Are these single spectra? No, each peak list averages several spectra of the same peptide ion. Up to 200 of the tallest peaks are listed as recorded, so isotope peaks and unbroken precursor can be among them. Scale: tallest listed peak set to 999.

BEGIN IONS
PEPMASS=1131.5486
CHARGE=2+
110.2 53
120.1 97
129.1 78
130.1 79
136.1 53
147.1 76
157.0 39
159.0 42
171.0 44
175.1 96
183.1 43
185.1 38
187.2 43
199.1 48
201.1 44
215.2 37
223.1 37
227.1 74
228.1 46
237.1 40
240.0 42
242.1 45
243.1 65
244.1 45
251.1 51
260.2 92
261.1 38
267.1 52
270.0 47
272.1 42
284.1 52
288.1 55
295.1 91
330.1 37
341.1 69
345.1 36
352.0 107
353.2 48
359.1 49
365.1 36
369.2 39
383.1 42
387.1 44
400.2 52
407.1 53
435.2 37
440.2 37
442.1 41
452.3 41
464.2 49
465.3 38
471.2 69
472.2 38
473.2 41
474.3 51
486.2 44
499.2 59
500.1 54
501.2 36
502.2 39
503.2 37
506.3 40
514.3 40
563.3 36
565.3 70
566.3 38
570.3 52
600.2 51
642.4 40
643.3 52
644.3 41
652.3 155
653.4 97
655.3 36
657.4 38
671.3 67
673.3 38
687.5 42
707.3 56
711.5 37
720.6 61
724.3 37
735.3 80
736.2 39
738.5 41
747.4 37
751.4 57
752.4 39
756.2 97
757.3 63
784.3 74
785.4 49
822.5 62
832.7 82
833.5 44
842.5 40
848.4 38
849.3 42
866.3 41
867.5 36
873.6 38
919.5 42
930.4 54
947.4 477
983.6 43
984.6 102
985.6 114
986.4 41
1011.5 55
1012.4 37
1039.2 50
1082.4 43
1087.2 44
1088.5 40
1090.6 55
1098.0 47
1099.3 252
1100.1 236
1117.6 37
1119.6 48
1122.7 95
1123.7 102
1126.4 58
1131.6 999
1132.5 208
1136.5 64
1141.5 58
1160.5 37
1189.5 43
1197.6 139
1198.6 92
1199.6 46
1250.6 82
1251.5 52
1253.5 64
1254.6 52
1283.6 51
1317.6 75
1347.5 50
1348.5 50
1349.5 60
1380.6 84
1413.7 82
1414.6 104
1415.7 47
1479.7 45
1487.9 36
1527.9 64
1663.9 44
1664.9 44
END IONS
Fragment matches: y1 +K at 147.1 | y2 +I at 260.2 | y3 +F at 407.1 | y4 +G at 464.2 | y5 +T at 565.3 | y6 +S at 652.3 | y7 +V at 751.4 | y8 +A at 822.5 | y11 +GQE at 1136.5 | y12 +N[Deamidated] at 1251.5 | y13 +Y at 1414.6 | y14 +L at 1527.9 | y18(2+) at 984.6 | b2 +M[Oxidation]F at 295.1 | b3 +G at 352.0 | b4 +F at 499.2 | b6 +VH at 735.3 | b7 +L at 848.4 | b8 +Y at 1011.5 | b9 +N[Deamidated] at 1126.4 | y1-H2O at 129.1 | y2-H2O at 242.1 | y11-NH3 at 1119.6 | y16-H2O(2+) at 873.6 | y17-H2O(2+) at 947.4 | a2 at 267.1 | a4 at 471.2 | a5 at 570.3 | a6 at 707.3 | parent-H2O(2+) at 1122.7 | Imm-F at 120.1 | Imm-Y at 136.1 | b6 13C at 736.2 | b8 13C at 1012.4 | y13 13C at 1415.7
What it could be:
#1 M[Oxidation]FGFVHLYN[Deamidated]GQEAVSTGFIK (0.99)
Elemental formula: C105H152N24O30S
Share of listed intensity explained: 27%

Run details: Source organism: Zea mays. Fragmentation type: HCD. Fragment masses are of low resolution, good to about 0.5 m/z.